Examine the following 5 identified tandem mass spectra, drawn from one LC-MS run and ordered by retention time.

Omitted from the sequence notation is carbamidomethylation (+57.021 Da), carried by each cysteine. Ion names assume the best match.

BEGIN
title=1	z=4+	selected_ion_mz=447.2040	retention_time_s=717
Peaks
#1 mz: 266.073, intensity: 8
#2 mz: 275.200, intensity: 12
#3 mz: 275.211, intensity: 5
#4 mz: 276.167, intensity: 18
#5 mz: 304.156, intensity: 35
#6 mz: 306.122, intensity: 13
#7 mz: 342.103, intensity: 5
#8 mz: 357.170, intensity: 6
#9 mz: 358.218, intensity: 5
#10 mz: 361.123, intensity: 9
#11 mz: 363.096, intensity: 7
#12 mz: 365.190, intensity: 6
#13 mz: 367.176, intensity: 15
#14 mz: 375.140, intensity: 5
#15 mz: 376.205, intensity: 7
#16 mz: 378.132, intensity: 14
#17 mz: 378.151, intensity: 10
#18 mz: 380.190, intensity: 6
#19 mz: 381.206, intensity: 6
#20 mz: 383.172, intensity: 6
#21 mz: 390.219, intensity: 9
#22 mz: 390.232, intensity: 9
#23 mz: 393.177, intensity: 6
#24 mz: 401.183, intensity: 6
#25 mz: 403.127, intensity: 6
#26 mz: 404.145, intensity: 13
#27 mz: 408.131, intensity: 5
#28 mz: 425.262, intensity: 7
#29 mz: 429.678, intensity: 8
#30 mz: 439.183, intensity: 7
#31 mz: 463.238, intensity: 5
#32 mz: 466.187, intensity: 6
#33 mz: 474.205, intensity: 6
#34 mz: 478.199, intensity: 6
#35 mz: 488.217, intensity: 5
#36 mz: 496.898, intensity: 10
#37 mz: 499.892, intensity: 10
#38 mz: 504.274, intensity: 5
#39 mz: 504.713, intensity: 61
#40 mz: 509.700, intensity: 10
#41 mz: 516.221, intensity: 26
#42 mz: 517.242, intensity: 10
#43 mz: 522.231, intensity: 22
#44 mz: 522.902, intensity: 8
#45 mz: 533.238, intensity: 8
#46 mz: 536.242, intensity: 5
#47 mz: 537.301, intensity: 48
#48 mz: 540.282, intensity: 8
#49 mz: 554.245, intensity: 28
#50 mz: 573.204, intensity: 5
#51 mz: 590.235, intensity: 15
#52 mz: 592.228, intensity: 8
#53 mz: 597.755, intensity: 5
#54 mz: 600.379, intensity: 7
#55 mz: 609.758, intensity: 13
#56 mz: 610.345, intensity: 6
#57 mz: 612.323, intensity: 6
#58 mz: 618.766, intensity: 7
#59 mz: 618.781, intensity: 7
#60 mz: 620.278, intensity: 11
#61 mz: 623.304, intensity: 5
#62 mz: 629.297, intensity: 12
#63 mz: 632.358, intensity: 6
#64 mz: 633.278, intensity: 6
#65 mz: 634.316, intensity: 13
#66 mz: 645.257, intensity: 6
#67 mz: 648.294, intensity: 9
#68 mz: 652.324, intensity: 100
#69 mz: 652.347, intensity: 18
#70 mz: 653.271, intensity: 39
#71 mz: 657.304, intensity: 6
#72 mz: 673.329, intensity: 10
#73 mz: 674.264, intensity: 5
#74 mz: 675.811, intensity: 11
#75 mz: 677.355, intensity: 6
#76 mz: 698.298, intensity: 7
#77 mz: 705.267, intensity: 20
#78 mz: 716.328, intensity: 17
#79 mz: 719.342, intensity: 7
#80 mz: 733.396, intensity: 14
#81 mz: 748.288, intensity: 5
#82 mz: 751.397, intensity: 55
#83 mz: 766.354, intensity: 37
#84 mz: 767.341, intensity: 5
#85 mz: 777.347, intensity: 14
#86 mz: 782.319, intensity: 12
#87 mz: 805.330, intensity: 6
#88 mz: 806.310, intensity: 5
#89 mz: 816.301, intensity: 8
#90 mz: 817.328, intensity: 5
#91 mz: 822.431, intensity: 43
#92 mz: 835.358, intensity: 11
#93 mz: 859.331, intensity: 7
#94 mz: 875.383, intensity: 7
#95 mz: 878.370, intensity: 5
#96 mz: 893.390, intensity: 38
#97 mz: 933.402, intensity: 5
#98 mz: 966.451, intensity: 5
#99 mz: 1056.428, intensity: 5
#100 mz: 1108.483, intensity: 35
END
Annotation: 304.156 -> y2, 367.176 -> y6++, 401.183 -> y3-H2O, 504.713 -> y8++, 533.238 -> b5-NH3, 554.245 -> y9++, 597.755 -> b11-NH3++, 609.758 -> y10-H2O++, 618.766 -> y10++, 629.297 -> y5-NH3, 716.328 -> y6-NH3, 875.383 -> y7-H2O, 893.390 -> y7
Potential peptides:
- NANHIEVDCSARDER [0.90]
Precursor error: +0.5 ppm
Share of listed intensity explained: 20%
Backbone bonds with an ion: 6 of 14
Likely also present: AAVDFDKK [z=2] - 390.232 -> y3, 537.301 -> y4, 652.324 -> y5, 751.397 -> y6, 822.431 -> y7

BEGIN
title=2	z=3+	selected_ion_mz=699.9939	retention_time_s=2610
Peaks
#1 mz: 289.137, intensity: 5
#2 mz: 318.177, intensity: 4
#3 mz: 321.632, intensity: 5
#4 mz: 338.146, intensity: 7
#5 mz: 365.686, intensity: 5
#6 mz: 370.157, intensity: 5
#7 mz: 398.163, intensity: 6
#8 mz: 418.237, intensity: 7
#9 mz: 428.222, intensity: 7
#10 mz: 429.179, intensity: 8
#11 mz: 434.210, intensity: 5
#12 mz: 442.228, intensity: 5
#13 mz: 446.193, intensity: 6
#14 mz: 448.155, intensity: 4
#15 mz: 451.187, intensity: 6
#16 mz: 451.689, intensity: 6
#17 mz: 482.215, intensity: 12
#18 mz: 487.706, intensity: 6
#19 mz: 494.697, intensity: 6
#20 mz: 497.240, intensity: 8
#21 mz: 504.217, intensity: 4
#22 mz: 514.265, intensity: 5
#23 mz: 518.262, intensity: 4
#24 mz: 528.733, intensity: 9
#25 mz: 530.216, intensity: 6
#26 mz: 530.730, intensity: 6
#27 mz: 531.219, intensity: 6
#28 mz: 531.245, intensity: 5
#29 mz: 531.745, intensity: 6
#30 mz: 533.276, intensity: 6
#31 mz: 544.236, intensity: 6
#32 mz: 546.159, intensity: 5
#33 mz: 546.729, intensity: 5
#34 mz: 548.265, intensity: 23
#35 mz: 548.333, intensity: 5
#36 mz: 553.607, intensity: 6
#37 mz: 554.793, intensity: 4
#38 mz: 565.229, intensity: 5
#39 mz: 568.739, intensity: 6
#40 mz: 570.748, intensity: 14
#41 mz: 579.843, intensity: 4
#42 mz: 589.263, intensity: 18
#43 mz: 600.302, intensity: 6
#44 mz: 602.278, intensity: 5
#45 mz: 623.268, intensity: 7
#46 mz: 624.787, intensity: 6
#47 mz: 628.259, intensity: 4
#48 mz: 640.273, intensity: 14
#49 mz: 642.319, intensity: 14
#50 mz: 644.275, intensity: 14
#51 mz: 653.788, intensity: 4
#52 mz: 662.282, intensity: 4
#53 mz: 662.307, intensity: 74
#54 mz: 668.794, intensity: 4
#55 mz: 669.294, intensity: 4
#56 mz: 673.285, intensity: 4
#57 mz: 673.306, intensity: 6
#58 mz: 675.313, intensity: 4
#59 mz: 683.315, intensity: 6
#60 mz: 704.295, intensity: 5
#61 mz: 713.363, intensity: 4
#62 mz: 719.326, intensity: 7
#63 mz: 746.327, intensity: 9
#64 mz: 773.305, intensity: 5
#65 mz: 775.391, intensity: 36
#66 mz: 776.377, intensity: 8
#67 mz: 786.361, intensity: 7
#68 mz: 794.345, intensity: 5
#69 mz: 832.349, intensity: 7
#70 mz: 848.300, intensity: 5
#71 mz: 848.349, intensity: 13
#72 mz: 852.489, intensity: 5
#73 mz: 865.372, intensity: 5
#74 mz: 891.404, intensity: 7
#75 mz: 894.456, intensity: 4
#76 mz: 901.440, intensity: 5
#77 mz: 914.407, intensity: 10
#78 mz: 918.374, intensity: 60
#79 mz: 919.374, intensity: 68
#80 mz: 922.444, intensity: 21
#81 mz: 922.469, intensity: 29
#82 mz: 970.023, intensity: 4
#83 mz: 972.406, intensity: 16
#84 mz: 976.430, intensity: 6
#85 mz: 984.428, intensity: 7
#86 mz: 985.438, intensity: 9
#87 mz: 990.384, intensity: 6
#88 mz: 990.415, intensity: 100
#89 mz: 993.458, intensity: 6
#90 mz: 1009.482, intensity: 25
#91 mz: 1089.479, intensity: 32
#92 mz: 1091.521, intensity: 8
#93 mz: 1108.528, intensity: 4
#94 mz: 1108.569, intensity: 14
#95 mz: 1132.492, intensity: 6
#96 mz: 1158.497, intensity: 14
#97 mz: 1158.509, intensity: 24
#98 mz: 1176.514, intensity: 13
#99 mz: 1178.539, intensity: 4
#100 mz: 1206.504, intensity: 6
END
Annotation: 451.187 -> b9-H2O++, 451.689 -> b9-H2O++ 13C, 531.245 -> y5-NH3, 548.265 -> y5, 554.793 -> y10++, 644.275 -> b6-H2O, 653.788 -> b13-NH3++, 662.282 -> b6, 662.307 -> y6, 773.305 -> b7-H2O, 775.391 -> y7, 848.349 -> b8, 919.374 -> b9, 922.469 -> y8, 972.406 -> b10-H2O, 976.430 -> b19++, 990.415 -> b10, 1009.482 -> y9, 1089.479 -> b11, 1091.521 -> y10-NH3, 1108.569 -> y10, 1158.497 -> b12-H2O, 1176.514 -> b12
Potential peptides:
- SDRESSEGAAVSFINADNTK [0.99]
Precursor error: -0.6 ppm
Share of listed intensity explained: 48%
Backbone bonds with an ion: 10 of 19
Source protein: Elongation factor Ts (tsf, A5FJI4)
Position in protein: 53-72

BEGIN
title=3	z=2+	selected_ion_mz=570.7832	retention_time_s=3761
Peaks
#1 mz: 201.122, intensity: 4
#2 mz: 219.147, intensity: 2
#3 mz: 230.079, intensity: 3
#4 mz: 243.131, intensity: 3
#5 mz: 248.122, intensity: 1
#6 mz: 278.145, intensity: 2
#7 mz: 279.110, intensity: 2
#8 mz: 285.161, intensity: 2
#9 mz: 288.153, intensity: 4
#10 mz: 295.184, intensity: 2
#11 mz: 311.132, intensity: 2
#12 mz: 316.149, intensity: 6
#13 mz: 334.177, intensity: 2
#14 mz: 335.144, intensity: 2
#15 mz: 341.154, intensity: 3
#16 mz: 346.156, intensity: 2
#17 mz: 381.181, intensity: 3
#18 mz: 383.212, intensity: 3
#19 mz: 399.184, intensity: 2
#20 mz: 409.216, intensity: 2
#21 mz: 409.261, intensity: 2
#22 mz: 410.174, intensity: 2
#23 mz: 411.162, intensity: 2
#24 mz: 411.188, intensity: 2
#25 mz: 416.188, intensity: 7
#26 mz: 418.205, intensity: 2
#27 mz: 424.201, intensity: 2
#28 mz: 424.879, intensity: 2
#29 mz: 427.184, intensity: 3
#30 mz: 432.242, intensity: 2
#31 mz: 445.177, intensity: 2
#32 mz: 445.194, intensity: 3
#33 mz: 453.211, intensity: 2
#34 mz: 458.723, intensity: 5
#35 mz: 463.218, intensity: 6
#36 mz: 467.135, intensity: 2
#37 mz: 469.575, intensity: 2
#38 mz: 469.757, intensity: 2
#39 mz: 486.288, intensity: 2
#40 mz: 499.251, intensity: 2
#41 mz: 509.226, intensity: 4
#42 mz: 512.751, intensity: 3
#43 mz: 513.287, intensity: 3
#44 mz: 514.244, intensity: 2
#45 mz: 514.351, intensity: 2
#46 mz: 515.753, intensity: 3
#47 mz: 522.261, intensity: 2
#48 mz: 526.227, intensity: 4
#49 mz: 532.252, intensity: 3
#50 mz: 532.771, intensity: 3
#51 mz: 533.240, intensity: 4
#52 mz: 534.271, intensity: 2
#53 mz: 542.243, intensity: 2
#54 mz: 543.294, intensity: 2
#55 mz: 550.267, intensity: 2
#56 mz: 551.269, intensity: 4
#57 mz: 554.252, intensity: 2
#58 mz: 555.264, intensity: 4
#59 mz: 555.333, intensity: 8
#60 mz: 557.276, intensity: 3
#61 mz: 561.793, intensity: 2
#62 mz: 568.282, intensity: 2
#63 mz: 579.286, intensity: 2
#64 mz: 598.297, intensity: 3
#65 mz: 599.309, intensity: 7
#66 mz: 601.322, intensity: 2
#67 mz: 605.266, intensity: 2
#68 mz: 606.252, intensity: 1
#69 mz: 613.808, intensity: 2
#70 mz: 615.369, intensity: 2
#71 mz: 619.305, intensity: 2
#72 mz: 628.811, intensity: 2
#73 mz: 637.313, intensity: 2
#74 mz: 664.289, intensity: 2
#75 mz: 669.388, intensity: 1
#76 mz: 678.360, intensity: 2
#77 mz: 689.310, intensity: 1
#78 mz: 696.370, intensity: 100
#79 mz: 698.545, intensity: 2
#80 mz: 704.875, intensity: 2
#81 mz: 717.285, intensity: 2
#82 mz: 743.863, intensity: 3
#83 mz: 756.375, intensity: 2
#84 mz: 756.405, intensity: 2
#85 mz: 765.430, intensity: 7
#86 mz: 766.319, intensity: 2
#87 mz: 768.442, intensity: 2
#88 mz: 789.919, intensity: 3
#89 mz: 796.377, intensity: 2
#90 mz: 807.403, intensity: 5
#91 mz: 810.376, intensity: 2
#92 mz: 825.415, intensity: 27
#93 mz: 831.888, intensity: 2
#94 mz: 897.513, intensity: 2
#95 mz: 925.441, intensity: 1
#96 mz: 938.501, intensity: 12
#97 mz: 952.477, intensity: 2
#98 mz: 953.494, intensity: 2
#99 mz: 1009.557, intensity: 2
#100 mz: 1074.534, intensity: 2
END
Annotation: 288.153 -> a3, 316.149 -> b3, 427.184 -> b4-H2O, 445.194 -> b4, 453.211 -> internal SAFF, 469.757 -> y8++, 542.243 -> b5, 550.267 -> internal PSAFF, 599.309 -> y5, 678.360 -> y6-H2O, 696.370 -> y6, 807.403 -> y7-H2O, 825.415 -> y7, 938.501 -> y8
Potential peptides:
- SDIEPSAFFK [0.90]
Precursor error: +1.7 ppm
Share of listed intensity explained: 46%
Backbone bonds with an ion: 4 of 9
Source protein: Predicted metalloprotease, contains C-terminal PDZ domain (SAMN05444388_105107, A0A1M5NS18)
Position in protein: 525-534

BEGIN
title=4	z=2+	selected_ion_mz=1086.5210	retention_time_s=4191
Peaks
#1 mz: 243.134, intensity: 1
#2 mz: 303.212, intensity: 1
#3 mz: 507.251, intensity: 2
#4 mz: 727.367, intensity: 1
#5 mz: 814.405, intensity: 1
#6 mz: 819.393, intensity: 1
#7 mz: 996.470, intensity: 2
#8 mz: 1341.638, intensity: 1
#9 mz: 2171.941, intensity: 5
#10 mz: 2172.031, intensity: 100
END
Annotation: 243.134 -> b2, 303.212 -> y2, 727.367 -> y11++, 814.405 -> b7-H2O, 819.393 -> y13++, 996.470 -> y8-H2O, 2172.031 -> p
Potential peptides:
- IEYEPSIYYQYFASDKR [0.90]
Precursor error: +2.9 ppm
Share of listed intensity explained: 93%
Backbone bonds with an ion: 4 of 16
Source protein: Type IX secretion system membrane protein, PorP/SprF family (SAMN05444388_108157, A0A1M5RI41)
Position in protein: 242-258

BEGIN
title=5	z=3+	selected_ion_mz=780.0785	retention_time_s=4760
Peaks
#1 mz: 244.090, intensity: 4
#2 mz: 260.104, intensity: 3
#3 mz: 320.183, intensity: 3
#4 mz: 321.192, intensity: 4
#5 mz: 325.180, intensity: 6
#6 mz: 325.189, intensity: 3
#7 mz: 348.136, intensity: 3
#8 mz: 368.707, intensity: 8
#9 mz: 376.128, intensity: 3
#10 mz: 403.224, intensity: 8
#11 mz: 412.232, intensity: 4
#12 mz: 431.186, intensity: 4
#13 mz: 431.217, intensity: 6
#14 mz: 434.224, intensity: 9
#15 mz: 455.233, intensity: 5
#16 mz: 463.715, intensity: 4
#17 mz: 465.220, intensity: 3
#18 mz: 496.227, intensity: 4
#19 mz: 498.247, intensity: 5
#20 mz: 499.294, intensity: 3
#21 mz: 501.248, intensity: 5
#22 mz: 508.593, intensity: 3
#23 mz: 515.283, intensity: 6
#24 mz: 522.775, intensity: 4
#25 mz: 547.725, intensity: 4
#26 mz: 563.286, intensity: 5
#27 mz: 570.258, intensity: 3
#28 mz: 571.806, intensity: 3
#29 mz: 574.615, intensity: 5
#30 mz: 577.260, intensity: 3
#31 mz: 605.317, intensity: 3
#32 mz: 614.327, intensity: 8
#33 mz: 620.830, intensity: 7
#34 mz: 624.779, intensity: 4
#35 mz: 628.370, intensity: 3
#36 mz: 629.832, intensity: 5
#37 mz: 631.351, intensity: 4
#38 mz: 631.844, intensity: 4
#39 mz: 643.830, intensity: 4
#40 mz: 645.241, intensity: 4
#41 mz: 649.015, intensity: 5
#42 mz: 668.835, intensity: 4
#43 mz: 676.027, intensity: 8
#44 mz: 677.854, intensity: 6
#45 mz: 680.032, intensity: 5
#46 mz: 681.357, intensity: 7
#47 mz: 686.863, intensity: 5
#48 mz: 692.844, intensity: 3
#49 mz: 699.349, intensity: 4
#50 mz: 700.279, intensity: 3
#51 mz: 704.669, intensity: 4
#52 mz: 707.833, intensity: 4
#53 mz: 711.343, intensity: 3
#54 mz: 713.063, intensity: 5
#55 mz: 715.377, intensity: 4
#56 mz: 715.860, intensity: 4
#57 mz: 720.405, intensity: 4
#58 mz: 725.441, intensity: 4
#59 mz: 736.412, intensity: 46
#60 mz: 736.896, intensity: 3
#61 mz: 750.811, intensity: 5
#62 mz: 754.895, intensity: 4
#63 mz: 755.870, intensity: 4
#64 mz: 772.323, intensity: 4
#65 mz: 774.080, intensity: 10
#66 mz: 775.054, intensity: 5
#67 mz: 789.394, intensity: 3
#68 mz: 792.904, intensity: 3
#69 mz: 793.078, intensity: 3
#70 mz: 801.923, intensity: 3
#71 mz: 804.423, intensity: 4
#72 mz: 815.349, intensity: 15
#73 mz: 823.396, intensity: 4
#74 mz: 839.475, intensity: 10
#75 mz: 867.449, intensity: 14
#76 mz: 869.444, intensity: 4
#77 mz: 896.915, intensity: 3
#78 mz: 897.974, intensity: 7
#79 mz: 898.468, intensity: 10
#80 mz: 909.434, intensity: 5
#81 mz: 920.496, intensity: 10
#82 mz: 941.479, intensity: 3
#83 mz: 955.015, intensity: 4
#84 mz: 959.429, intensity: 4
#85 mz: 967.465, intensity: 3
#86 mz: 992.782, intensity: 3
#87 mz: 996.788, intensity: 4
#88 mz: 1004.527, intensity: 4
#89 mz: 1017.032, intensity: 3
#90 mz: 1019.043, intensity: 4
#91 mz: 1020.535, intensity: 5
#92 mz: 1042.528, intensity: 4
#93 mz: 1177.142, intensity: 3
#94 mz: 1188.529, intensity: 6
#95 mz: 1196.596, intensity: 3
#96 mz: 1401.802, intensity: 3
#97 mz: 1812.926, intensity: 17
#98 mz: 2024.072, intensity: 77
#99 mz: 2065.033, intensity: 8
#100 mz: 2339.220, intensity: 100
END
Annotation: 320.183 -> y5++, 368.707 -> y6++, 403.224 -> y3, 431.217 -> b4, 434.224 -> y7++, 501.248 -> internal WKDA, 522.775 -> b9++, 620.830 -> b11-H2O++, 629.832 -> b11++, 677.854 -> b12-H2O++, 686.863 -> b12++, 736.412 -> y6, 774.080 -> p-H2O+++, 792.904 -> b14-H2O++, 801.923 -> b14++, 867.449 -> y7, 897.974 -> y15++, 898.468 -> y15++ 13C, 1019.043 -> y17++, 2065.033 -> b18
Potential peptides:
- TSLEIWKDALTNVMPHVEVR [0.99]
Precursor error: -0.6 ppm
Share of listed intensity explained: 24%
Backbone bonds with an ion: 11 of 19
Source protein: Small ribosomal subunit protein uS7 (rpsG, A5FMY4)
Position in protein: 59-78

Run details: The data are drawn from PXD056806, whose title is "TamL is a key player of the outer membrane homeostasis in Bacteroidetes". Taxonomy: Flavobacterium johnsoniae. The study asks what the TamA-like lipoprotein TamL does in the Bacteroidota Flavobacterium johnsoniae, using an IPTG-controlled TamL depletion strain. Cells were grown with IPTG (TamL expressed) or without it (TamL depleted), and outer membrane fractions and outer membrane vesicles were compared by label-free proteomics, with lipidomics and pull-downs as further analyses. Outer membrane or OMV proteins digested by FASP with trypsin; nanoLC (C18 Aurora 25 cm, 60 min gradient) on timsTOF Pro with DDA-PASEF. Recorded for this sample: medium: CYE medium. enzyme=trypsin. Run on timsTOF Pro.